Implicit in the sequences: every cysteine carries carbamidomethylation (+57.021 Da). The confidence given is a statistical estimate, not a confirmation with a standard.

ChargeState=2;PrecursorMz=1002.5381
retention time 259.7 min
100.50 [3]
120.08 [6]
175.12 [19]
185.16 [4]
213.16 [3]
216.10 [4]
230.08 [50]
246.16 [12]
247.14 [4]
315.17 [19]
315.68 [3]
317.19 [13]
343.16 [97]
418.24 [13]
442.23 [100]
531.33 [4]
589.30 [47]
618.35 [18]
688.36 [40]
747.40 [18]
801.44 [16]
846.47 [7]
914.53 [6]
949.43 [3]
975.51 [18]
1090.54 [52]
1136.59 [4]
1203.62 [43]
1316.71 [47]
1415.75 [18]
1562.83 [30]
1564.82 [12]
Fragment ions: y1+ (175.12) | y2+ (246.16) | y3+ (317.19) | y4+ (418.24) | y5+ (531.33) | y6+ (618.35) | y7+ (747.40) | y8+ (846.47) | y9+ (975.51) | y10+ (1090.54) | y11+ (1203.62) | y12+ (1316.71) | y14+ (1562.83) | b2+ (230.08) | b3+ (343.16) | b4+ (442.23) | b5+ (589.30) | b6+ (688.36) | b7+ (801.44) | b8+ (914.53) | a3+ (315.17) | internal LV-CO (185.16) | internal LV (213.16) | internal VF (247.14) | immonium F (120.08)
Top candidate: [Carbamyl]-DALVFVLIDEVESLTAAR (prob. 99%)
Calculated monoisotopic mass: 2003.0575 Da; Protein's organism: Homo sapiens; Precursor neutral mass: 2003.062 Da; Order not fixed by the main ion series: D1-A2

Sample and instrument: Organism: Homo sapiens. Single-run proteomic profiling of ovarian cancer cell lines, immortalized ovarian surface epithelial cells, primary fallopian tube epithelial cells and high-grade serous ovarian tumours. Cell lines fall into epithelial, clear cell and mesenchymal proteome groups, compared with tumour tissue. Sample details: material: cell line; strain: TOV112DR. Enzyme: trypsin. Fragmentation by HCD.